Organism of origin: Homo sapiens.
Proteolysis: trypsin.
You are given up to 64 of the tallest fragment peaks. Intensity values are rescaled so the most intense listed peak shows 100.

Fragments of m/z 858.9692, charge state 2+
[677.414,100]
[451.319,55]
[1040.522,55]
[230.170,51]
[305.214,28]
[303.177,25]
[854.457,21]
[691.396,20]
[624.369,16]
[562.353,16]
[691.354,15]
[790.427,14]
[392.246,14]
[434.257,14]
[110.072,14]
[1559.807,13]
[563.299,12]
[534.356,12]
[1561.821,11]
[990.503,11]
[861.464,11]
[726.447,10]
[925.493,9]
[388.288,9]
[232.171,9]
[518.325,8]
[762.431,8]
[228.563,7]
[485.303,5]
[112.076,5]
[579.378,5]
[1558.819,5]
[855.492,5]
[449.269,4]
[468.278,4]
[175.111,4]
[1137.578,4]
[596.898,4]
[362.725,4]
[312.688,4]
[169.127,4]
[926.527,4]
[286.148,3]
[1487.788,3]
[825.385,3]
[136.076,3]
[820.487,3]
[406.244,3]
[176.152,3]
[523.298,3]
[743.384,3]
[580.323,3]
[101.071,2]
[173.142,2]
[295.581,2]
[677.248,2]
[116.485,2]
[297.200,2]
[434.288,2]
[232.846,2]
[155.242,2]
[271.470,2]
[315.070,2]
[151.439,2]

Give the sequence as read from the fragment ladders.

Taking the precursor at m/z 858.9692 with its charge of 2+, we get a neutral mass of 1715.924 Da.

b ions: N-terminus first, starting mass one proton (1.007):
b1 392.246: +391.239 = S with the terminal +304.21
b2 449.269: +57.023 = G
b3 562.353: +113.084 = L/I
b4 691.396: +129.043 = E
b5 854.457: +163.061 = Y
b6 925.493: +71.036 = A
b7 1040.522: +115.029 = D
b8 1137.578: +97.056 = P
Last b ion to whole peptide (MH+, less water): 561.34 = a mass that would fit E + K(+304.21)

That gives [TMTpro]-SGLEYADP(561.34 Da); these steps do not settle the rest. L is written for L/I.

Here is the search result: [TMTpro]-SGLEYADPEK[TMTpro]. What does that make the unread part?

561.34 = EK[TMTpro] (calculated 561.345)
Calculated mass 1715.923 Da; observed 1715.924 Da.

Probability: 99%
Annotation: immonium Y at 136.076; tag ion at 305.214; b1 at 392.246; b2 at 449.269; y1 at 451.319; a3 at 534.356; b3 at 562.353; y3 at 677.414; b4 at 691.396; b5 at 854.457; b6 at 925.493; b7 at 1040.522; b8 at 1137.578